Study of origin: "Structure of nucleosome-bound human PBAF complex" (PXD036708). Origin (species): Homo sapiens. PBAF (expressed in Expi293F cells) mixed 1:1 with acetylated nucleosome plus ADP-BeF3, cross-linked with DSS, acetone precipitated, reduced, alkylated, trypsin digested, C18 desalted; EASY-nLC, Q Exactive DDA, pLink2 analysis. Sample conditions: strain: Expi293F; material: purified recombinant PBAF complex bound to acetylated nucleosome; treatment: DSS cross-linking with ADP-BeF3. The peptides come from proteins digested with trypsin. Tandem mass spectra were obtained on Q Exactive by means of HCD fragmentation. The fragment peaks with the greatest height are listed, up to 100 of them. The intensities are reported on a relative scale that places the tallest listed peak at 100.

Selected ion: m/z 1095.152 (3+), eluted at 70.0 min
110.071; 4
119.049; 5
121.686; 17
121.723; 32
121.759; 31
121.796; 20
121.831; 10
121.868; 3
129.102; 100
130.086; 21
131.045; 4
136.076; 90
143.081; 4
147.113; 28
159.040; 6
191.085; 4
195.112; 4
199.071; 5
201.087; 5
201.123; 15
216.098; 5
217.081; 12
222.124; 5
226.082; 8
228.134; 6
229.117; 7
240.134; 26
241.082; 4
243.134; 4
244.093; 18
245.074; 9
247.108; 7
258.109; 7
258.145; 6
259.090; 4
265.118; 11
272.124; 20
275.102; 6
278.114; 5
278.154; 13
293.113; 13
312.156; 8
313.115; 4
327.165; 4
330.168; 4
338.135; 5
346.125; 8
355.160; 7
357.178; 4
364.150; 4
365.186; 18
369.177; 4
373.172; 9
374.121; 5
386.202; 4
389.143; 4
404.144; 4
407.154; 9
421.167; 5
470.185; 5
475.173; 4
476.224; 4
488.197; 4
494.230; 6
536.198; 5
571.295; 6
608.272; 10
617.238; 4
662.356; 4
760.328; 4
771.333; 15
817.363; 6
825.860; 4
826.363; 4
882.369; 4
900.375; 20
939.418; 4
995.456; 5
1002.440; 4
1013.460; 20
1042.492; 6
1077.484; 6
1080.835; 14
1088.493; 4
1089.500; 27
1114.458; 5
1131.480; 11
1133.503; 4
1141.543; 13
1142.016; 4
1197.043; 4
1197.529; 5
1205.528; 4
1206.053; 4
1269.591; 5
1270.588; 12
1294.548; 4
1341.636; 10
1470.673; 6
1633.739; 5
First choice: [Carbamyl]-DLTDEEKQEYLNEYEAEKIEYNESMK
Probability correct: 90%
Alternatives: none close
Chemical formula: C140H211N33O56S
Calculated monoisotopic mass: 3282.4398 Da
Explained intensity: 72%
Cleavages seen: 23 of 25
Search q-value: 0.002
Protein: SWI/SNF-related matrix-associated actin-dependent regulator of chromatin subfamily E member 1 (SMARCE1, Q969G3)
Location: 106-131
Protein's organism: Homo sapiens
Measured neutral mass: 3282.434 Da
Order not shown by the fragments: L11-E13
Identified fragments: y1 at 147.113, y2 at 278.154, y3 at 365.186, y4 at 494.230, y5 at 608.272, y6 at 771.333, y7 at 900.375, y8 at 1013.460, y9 at 1141.543, y10 at 1270.588, y11 at 1341.636, y12 at 1470.673, y13 at 1633.739, y13^2 at 817.363, y16^2 at 995.456, y19^2 at 1205.528, y20^2 at 1269.591, b1 at 159.040, b2 at 272.124, b3 at 373.172, b4 at 488.197, b5 at 617.238, b8 at 1002.440, b9 at 1131.480, b10 at 1294.548, b13^2 at 825.860, y1-H2O at 129.102, y1-NH3 at 130.086, y4-H2O at 476.224, y7-H2O at 882.369, y19-NH3^2 at 1197.043, b3-H2O at 355.160, b4-H2O at 470.185, b9-NH3 at 1114.458, a1 at 131.045, internal-TD-H2O at 199.071, internal-EA at 201.087, internal-NE-CO at 216.098, internal-TD at 217.081, internal-NE-H2O at 226.082, internal-LN at 228.134, internal-EK-H2O at 240.134, internal-EE-H2O at 241.082, internal-IE at 243.134, internal-NE at 244.093, internal-DE at 245.074, internal-QE at 258.109, internal-EK at 258.145, internal-EE at 259.090, internal-EY-CO at 265.118, internal-EY-H2O at 275.102, internal-YN at 278.114, internal-EY at 293.113, internal-LTD-H2O at 312.156, internal-LTD at 330.168, internal-TDE at 346.125, internal-LNE at 357.178, internal-YEA at 364.150, internal-DEE at 374.121, internal-EKQ at 386.202, internal-NEY-H2O at 389.143, internal-NEY at 407.154, internal-NEYE at 536.198, imm. Y at 136.076, b13^2 M+1 at 826.363